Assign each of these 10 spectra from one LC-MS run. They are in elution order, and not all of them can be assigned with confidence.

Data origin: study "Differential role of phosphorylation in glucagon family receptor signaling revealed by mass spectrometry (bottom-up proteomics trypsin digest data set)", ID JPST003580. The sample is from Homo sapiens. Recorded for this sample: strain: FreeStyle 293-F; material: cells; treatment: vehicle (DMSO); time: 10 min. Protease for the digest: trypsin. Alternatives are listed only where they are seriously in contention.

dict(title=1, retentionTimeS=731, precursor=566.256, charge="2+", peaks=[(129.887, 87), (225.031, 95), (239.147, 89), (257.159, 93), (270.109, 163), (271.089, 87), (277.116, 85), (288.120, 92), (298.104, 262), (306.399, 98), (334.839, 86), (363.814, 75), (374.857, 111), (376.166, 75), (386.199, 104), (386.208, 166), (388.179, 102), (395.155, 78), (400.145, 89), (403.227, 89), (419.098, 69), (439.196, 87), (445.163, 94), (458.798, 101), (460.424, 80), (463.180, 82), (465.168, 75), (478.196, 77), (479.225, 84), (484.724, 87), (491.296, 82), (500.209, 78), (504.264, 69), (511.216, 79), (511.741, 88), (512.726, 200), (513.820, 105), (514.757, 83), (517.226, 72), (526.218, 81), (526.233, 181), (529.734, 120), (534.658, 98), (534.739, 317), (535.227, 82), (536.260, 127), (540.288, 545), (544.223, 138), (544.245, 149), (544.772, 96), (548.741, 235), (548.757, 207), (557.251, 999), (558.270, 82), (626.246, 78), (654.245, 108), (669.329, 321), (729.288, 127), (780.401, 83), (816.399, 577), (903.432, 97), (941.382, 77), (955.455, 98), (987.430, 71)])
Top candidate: [Carbamidomethyl]-EEFEHQQK - unlikely, 35%; or EE[Carbamidomethyl]FEHQQK - unlikely, 5%
Positional isomers that this scan does not fully resolve.
Precursor neutral mass: 1130.497 Da
Labelled peaks, taking the likeliest candidate: 257.159 y2-H2O, 288.120 a2, 298.104 b2-H2O, 386.199 y3-NH3, 403.227 y3, 463.180 b3, 540.288 y4, 557.251 precursor-H2O 2+, 669.329 y5, 729.288 b5, 816.399 y6

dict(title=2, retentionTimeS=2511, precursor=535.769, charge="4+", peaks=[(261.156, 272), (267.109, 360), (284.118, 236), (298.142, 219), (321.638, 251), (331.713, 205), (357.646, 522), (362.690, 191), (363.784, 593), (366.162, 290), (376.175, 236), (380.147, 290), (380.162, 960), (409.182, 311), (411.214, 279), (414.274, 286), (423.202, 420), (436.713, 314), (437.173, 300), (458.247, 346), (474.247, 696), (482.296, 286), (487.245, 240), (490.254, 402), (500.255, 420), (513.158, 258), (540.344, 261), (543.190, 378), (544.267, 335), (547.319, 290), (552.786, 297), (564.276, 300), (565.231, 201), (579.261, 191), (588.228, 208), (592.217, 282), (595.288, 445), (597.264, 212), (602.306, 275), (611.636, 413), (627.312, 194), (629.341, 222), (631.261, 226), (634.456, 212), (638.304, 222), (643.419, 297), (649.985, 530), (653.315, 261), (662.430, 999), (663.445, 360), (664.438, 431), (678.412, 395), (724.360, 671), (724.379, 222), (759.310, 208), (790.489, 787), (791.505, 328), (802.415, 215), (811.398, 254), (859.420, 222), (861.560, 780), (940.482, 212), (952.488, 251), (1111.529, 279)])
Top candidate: [Carbamidomethyl]-HPDSHQLFIGNLPHEVDK - unlikely, 15%; or HPDSH[Carbamidomethyl]QLFIGNLPHEVDK - unlikely, 15%; or H[Carbamidomethyl]PDSHQLFIGNLPHEVDK - unlikely, 5%
Positional isomers that this scan does not fully resolve.
Precursor neutral mass: 2139.047 Da
Labelled peaks, taking the likeliest candidate: 362.690 y6 2+, 380.162 b6 2+, 490.254 y4, 552.786 y10-NH3 2+, 595.288 b10 2+, 627.312 y5, 631.261 b5, 724.360 y6, 759.310 b6

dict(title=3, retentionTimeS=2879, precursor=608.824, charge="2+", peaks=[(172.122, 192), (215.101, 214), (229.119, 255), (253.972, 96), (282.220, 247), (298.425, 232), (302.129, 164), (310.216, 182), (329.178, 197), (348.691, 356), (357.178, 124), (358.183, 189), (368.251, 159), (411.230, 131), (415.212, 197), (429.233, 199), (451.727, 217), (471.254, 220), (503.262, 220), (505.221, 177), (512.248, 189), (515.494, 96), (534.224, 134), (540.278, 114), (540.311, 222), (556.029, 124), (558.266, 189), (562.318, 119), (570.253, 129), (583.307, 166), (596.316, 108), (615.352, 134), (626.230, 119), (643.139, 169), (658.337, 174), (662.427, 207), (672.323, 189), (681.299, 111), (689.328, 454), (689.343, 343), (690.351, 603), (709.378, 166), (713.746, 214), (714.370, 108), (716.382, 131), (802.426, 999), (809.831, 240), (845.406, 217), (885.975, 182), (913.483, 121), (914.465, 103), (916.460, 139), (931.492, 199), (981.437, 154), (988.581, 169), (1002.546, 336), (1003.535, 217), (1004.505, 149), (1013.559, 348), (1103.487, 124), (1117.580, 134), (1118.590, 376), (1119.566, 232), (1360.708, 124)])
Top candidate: VDSLLE[Carbamidomethyl]NLEK - possible, 60%; or VDSLLENLE[Carbamidomethyl]K - unlikely, 10%
Positional isomers that this scan does not fully resolve.
Precursor neutral mass: 1215.633 Da
Labelled peaks, taking the likeliest candidate: 215.101 b2, 302.129 b3, 357.178 int NLE, 415.212 b4, 429.233 int DSLL, 672.323 y5-NH3, 689.343 y5, 714.370 b6, 802.426 y6, 1002.546 y8, 1117.580 y9

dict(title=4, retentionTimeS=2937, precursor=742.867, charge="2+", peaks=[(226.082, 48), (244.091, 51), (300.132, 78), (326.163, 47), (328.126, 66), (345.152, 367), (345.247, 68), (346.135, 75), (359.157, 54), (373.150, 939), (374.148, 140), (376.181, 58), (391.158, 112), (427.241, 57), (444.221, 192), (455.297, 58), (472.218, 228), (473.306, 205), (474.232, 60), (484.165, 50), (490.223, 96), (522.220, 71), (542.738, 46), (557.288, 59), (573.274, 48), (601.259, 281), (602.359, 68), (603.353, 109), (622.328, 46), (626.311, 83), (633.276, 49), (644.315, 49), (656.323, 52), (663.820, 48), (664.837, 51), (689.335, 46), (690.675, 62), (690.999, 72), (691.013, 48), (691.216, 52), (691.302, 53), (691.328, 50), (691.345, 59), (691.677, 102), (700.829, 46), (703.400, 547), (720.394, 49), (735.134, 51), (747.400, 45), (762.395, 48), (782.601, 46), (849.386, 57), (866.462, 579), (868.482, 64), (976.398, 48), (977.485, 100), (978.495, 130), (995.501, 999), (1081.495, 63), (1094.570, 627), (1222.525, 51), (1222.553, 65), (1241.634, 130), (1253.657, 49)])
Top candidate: [Carbamidomethyl]-EGFVEYTEQVVK - unlikely, 30%; or E[Carbamidomethyl]GFVEYTEQVVK - unlikely, 20%
Positional isomers that this scan does not fully resolve.
Precursor neutral mass: 1483.719 Da
Labelled peaks, taking the likeliest candidate: 226.082 b2-H2O, 244.091 b2, 345.247 y3, 359.157 int TEQ, 373.150 b3-H2O, 391.158 b3, 455.297 y4-H2O, 472.218 b4-H2O, 473.306 y4, 490.223 b4, 522.220 int YTEQ, 601.259 b5-H2O, 602.359 y5, 703.400 y6, 866.462 y7, 977.485 y8-H2O, 978.495 y8-NH3, 995.501 y8, 1094.570 y9, 1222.525 b10-NH3, 1241.634 y10

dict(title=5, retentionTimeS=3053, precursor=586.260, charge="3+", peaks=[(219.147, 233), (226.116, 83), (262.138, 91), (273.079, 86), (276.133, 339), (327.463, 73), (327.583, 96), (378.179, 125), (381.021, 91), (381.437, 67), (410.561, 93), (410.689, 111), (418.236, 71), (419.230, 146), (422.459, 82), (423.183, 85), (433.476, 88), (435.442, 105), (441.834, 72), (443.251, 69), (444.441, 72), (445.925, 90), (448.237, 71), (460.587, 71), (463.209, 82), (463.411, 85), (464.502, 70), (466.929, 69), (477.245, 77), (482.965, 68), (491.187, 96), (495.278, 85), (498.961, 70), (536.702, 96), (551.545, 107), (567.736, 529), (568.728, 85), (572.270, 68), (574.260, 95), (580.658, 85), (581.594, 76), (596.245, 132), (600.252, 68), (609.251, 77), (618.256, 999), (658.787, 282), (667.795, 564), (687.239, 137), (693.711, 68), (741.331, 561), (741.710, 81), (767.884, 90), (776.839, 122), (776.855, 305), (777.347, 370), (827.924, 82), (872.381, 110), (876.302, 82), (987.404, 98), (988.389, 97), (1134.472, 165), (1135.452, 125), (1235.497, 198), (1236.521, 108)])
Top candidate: GFAFVTFDDH[Carbamidomethyl]DSVDK - possible, 50%; or GFAFVTFDD[Carbamidomethyl]HDSVDK - unlikely, 10%; or GFAFVTFDDHD[Carbamidomethyl]SVDK - unlikely, 10%
Positional isomers that this scan does not fully resolve.
Precursor neutral mass: 1755.758 Da
Labelled peaks, taking the likeliest candidate: 262.138 y2, 276.133 b3, 419.230 int AFVT, 448.237 y4, 567.736 y9 2+, 609.251 y10-H2O 2+, 618.256 y10 2+, 658.787 y11-H2O 2+, 667.795 y11 2+, 741.331 y12 2+, 776.855 y13 2+, 872.381 y7, 987.404 y8, 1134.472 y9, 1235.497 y10

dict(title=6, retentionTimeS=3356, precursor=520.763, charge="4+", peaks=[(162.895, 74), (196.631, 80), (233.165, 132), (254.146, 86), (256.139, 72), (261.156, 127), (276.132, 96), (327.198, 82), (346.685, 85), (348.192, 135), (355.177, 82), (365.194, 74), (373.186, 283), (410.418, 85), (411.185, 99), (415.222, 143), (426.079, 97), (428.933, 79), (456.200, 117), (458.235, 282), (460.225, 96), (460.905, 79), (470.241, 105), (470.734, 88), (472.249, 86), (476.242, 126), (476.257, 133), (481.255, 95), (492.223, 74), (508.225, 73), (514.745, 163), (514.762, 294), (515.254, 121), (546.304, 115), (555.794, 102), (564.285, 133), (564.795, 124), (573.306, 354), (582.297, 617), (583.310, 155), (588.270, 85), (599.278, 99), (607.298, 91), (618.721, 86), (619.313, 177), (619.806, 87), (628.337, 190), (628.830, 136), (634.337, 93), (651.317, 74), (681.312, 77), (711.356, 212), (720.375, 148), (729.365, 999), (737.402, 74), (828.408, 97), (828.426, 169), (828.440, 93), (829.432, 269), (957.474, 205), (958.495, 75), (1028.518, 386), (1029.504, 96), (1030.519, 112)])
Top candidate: no peptide assigned
Precursor neutral mass: 2079.023 Da

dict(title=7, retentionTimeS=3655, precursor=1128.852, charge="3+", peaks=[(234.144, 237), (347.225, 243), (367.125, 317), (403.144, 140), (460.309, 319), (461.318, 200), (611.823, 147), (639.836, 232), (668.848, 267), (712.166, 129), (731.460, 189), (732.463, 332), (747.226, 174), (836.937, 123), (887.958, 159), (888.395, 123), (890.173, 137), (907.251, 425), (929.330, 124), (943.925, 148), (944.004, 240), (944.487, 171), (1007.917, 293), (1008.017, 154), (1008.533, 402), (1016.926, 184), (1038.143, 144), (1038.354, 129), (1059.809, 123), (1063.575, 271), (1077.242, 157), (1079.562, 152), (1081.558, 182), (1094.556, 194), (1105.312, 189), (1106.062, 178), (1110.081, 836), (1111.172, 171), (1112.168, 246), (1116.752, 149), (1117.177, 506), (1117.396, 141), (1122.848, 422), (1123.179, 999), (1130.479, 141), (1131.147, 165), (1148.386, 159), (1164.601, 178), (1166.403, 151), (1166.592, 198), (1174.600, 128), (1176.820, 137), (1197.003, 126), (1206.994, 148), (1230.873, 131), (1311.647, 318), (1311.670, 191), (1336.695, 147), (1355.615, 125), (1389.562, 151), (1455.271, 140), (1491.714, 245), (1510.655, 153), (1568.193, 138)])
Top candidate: [Carbamidomethyl]-ESESC[Carbamidomethyl]DC[Carbamidomethyl]LQGFQLTHSLGGGTGSGMGTLLISK - unlikely, 35%
Precursor neutral mass: 3383.534 Da
Labelled peaks: 234.144 y2, 347.225 y3, 403.144 b3, 460.309 y4, 639.836 y14 2+, 731.460 y7, 747.226 b6-H2O, 836.937 y18 2+, 907.251 b7-H2O, 944.004 y20 2+, 1008.017 y21 2+, 1016.926 b17-NH3 2+, 1038.354 b8, 1063.575 y11, 1081.558 y22 2+, 1110.081 y23 2+, 1122.848 precursor-H2O 3+, 1123.179 precursor-NH3 3+, 1148.386 b9-H2O, 1164.601 y12, 1166.403 b9, 1491.714 y29 2+, 1510.655 b29-H2O 2+

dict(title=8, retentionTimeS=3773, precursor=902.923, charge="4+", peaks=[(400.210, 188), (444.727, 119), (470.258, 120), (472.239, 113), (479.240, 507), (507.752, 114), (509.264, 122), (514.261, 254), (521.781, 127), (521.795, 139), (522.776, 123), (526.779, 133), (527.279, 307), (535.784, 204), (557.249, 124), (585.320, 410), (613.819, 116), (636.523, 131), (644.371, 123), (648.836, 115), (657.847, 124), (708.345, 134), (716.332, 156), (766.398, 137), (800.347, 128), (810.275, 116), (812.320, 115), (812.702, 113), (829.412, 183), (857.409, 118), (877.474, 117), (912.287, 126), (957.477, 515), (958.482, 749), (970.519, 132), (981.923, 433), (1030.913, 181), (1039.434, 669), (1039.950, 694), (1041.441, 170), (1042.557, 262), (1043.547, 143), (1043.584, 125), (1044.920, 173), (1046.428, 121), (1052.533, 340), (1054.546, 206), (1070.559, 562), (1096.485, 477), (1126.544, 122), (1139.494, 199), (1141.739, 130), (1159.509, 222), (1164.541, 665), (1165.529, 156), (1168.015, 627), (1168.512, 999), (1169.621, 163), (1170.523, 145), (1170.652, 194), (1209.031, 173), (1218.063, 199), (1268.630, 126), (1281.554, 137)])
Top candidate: unknown
Precursor neutral mass: 3607.663 Da

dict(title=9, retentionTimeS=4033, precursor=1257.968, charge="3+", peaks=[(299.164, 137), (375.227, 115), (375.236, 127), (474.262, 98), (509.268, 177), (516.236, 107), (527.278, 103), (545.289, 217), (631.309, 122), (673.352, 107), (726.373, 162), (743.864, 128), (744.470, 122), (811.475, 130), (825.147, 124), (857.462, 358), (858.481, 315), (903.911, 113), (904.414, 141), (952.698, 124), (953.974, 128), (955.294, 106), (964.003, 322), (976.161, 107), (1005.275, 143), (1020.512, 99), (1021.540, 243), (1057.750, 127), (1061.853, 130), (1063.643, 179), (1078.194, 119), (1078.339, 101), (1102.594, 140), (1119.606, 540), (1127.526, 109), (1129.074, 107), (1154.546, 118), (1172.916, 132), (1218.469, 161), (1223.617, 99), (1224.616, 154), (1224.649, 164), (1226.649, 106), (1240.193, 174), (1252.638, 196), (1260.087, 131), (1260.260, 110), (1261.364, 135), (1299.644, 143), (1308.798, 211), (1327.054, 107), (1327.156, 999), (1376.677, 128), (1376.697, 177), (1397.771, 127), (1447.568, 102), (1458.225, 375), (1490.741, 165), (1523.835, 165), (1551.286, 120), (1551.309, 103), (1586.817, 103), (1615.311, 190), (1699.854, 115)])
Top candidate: no confident match
Precursor neutral mass: 3770.882 Da

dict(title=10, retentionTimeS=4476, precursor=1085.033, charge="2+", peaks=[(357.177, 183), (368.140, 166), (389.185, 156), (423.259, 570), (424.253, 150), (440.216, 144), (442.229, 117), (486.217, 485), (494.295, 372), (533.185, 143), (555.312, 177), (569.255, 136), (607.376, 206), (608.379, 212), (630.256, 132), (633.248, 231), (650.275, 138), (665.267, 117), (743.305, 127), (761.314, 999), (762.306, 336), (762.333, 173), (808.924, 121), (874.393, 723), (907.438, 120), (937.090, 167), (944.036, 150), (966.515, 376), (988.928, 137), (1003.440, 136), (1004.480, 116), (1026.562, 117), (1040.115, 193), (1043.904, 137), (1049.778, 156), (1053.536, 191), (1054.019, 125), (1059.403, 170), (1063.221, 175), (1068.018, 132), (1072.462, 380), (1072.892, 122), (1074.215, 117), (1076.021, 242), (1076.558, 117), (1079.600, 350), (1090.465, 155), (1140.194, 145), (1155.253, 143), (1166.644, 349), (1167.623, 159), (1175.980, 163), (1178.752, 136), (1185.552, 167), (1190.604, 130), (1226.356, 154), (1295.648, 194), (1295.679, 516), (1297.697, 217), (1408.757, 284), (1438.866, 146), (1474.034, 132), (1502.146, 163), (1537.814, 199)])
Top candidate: [Carbamidomethyl]-ADLEM[Oxidation]QIESLTEELAYLK - likely, 75%
Precursor neutral mass: 2168.051 Da
Labelled peaks: 357.177 b3, 389.185 int M[Oxidation]QI, 423.259 y3, 486.217 b4, 494.295 y4, 569.255 b5-CH4SO, 607.376 y5, 633.248 b5, 743.305 b6-H2O, 761.314 b6, 874.393 b7, 966.515 y8, 1003.440 b8, 1072.462 b9-H2O, 1076.021 precursor-H2O 2+, 1079.600 y9, 1090.465 b9, 1166.644 y10, 1185.552 b10-H2O, 1295.679 y11, 1408.757 y12